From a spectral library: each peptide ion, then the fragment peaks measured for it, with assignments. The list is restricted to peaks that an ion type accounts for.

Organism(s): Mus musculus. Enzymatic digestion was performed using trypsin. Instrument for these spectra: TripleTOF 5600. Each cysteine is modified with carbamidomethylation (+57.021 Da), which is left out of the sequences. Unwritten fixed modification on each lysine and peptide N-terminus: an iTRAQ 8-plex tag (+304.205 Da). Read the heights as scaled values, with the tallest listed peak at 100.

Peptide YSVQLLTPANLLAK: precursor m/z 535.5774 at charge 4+
<peaks>
{169.097, 28} int. PA,
{199.105, 12} int. TP,
{215.139, 6} int. LT,
{242.149, 6} int. QL,
{283.140, 57} int. PAN,
{305.211, 16} whole tag,
{396.223, 15} int. PANL,
{440.282, 9} a1,
{451.317, 65} y1,
{468.275, 58} b1,
{509.303, 8} int. PANLL,
{522.353, 100} y2,
{537.294, 67} b2-H2O,
{555.315, 46} b2,
{626.378, 13} a3,
{635.434, 22} y3,
{636.366, 17} b3-H2O,
{654.374, 31} b3,
{782.444, 66} b4,
{895.511, 30} b5,
{1008.594, 13} b6,
{1030.662, 8} y7,
{1109.649, 10} b7
</peaks>
Est. probability: 99%

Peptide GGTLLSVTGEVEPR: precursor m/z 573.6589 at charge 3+
<peaks>
{158.094, 37} y1-NH3,
{175.119, 100} y1,
{255.147, 28} y2-NH3,
{272.173, 92} y2,
{362.233, 21} b1,
{419.252, 38} b2,
{492.303, 19} a3,
{500.284, 27} y4,
{502.292, 35} b3-H2O,
{520.304, 82} b3,
{605.388, 29} a4,
{615.377, 29} b4-H2O,
{633.385, 96} b4,
{686.342, 53} y6,
{746.471, 19} b5,
{787.393, 87} y7,
{815.493, 51} b6-H2O,
{833.501, 18} b6,
{973.498, 21} y9
</peaks>
Est. probability: 99%

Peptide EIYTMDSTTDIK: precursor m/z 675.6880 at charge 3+
<peaks>
{104.050, 7} immonium M,
{136.075, 27} immonium Y,
{205.100, 7} int. TM-CO,
{233.091, 5} int. TM,
{247.071, 6} int. MD,
{265.117, 5} int. YT,
{305.209, 8} whole tag,
{434.249, 73} b1,
{451.315, 100} y1,
{519.344, 6} a2,
{529.325, 5} b2-H2O,
{547.334, 67} b2,
{564.398, 43} y2,
{679.424, 24} y3,
{682.398, 8} a3,
{710.413, 38} b3,
{780.465, 23} y4,
{793.441, 17} b4-H2O,
{811.449, 32} b4,
{881.509, 6} y5,
{924.472, 6} b5-H2O,
{942.494, 9} b5,
{1057.520, 17} b6,
{1126.515, 5} b7-H2O,
{1144.524, 5} b7,
{1227.583, 6} b8-H2O,
{1328.615, 5} b9-H2O
</peaks>
Est. probability: 99%